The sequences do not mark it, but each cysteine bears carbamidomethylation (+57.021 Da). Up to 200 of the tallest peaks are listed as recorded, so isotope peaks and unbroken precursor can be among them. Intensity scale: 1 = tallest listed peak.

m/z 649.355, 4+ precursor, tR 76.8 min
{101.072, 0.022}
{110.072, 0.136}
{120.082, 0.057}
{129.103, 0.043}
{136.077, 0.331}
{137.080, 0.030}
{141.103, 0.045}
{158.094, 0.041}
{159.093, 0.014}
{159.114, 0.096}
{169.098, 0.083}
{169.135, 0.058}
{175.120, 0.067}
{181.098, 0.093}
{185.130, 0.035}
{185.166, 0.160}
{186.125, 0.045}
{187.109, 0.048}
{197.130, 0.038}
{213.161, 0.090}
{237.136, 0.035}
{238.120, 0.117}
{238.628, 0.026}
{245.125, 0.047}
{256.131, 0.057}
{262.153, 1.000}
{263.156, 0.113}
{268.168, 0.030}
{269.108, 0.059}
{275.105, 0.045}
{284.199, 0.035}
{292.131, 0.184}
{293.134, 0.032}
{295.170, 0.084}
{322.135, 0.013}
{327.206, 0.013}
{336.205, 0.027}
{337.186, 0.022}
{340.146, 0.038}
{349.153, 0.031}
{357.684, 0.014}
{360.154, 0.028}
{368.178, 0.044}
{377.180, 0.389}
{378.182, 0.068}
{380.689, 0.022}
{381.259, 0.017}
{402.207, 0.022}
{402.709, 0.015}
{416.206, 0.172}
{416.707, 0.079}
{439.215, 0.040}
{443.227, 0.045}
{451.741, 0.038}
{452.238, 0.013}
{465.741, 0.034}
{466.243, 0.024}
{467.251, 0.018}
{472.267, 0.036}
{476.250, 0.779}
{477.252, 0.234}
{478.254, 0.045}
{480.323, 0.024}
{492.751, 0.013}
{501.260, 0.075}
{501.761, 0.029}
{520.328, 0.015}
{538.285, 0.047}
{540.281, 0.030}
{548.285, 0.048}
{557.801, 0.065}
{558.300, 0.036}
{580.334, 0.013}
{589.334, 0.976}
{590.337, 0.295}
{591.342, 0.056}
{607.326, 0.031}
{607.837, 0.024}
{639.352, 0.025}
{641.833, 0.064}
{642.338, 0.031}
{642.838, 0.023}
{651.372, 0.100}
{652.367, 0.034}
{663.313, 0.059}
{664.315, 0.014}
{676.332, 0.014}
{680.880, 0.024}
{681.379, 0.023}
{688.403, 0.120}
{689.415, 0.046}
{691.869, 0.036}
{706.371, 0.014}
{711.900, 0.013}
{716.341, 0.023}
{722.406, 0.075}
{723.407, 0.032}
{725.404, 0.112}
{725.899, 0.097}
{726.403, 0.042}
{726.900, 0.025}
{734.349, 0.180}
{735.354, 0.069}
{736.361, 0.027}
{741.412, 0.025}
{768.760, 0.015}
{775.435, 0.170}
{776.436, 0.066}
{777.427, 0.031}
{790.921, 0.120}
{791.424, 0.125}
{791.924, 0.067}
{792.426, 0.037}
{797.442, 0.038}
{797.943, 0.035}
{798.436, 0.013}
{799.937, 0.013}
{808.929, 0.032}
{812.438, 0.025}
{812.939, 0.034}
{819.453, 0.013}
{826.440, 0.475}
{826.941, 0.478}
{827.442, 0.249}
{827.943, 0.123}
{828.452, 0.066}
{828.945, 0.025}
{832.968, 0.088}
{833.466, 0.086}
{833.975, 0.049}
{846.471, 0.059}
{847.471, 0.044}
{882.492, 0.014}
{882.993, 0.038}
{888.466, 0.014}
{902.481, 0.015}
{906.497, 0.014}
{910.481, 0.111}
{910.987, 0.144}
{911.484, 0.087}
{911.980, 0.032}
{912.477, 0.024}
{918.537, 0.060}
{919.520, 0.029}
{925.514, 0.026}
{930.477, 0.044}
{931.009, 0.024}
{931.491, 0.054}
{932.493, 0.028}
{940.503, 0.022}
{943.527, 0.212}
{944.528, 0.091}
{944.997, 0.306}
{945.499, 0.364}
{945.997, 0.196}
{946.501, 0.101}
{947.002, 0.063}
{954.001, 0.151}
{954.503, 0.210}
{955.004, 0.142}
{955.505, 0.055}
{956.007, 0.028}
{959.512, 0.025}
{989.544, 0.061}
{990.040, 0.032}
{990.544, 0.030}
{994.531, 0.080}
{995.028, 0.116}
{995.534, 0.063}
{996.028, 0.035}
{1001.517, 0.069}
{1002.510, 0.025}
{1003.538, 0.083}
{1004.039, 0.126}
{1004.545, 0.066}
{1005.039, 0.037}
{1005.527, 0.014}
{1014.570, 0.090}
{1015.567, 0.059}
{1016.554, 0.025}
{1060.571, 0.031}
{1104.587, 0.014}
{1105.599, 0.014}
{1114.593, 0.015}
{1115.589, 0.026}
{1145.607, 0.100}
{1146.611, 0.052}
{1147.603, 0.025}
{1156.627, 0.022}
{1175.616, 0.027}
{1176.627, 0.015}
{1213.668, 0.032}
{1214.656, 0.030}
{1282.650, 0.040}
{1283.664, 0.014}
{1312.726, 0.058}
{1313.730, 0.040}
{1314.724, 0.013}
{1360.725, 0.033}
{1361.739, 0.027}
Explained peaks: 175.120 y1; 262.153 y2; 377.180 y3; 476.250 y4; 238.628 y4++; 589.334 y5; 295.170 y5++; 688.403 y6; 775.435 y7; 846.471 y8; 943.527 y9; 472.267 y9++; 1014.570 y10; 1145.607 y11; 641.833 y12++; 797.442 y15++; 832.968 y16++; 292.131 b2; 349.153 b3; 548.285 b5; 663.313 b6; 734.349 b7; 416.206 b8++; 930.477 b9; 465.741 b9++; 1001.517 b10; 501.260 b10++; 1114.593 b11; 557.801 b11++; 1213.668 b12; 1312.726 b13; 725.404 b14++; 790.921 b15++; 826.440 b16++; 910.481 b18++; 954.001 b19++; 1003.538 b20++; 158.094 y1-NH3; 245.125 y2-NH3; 360.154 y3-NH3; 925.514 y9-H2O; 275.105 b2-NH3; 716.341 b7-H2O; 492.751 b10-NH3++; 944.997 b19-H2O++; 994.531 b20-H2O++; 995.028 b20-NH3++; 902.481 a9; 141.103 internal-AP-CO; 159.114 internal-SV-CO; 169.098 internal-AP; 169.135 internal-PV-CO; 185.130 internal-AL; 185.166 internal-LV-CO; 186.125 internal-GK; 187.109 internal-SV; 197.130 internal-PV; 213.161 internal-LV; 237.136 internal-VH; 238.120 internal-PAS-H2O; 256.131 internal-PAS; 268.168 internal-APV; 269.108 internal-HM; 284.199 internal-VAL; 336.205 internal-VVH; 340.146 internal-HMA; 368.178 internal-VHM; 439.215 internal-VHMA; 480.323 internal-PVALV; 101.072 immonium Q; 110.072 immonium H; 136.077 immonium Y; 137.080 immonium Y isotope; 263.156 y2 isotope; 293.134 b2 isotope; 378.182 y3 isotope; 416.707 b8++ isotope; 466.243 b9++ isotope; 477.252 y4 isotope; 478.254 y4 2nd isotope; 501.761 b10++ isotope; 558.300 b11++ isotope; 590.337 y5 isotope; 591.342 y5 2nd isotope; 642.338 y12++ isotope; 642.838 y12++ 2nd isotope; 664.315 b6 isotope; 735.354 b7 isotope; 736.361 b7 2nd isotope; 776.436 y7 isotope; 791.424 b15++ isotope; 791.924 b15++ 2nd isotope; 792.426 b15++ 3rd isotope; 797.943 y15++ isotope; 826.941 b16++ isotope; 827.442 b16++ 2nd isotope; 827.943 b16++ 3rd isotope; 833.466 y16++ isotope; 833.975 y16++ 2nd isotope; 847.471 y8 isotope; 910.987 b18++ isotope; 911.484 b18++ 2nd isotope; 911.980 b18++ 3rd isotope; 944.528 y9 isotope; 945.499 b19-H2O++ isotope; 945.997 b19-H2O++ 2nd isotope; 946.501 b19-H2O++ 3rd isotope; 954.503 b19++ isotope; 955.004 b19++ 2nd isotope; 955.505 b19++ 3rd isotope; 995.534 b20-NH3++ isotope; 996.028 b20-NH3++ 2nd isotope; 1004.039 b20++ isotope; 1004.545 b20++ 2nd isotope; 1005.039 b20++ 3rd isotope; 1015.567 y10 isotope; 1146.611 y11 isotope; 1313.730 b13 isotope; 1314.724 b13 2nd isotope
Top hit: YQGKADAPVALVVHMAPASVLVDSR
Confidence in the match: 0.99
Could also be: n/a
Matched intensity: 84%
From protein: Zinc phosphodiesterase ELAC protein 2 (ELAC2, Q9BQ52)
Residues: 329-353
Protein's organism: Homo sapiens
Observed mass: 2593.391 Da
Residues the ladder does not order: Y1-Q2, K4-A5

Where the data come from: The sample analysed here came from Homo sapiens. Proteins were subjected to digestion with trypsin. For these spectra the fragmentation method was HCD.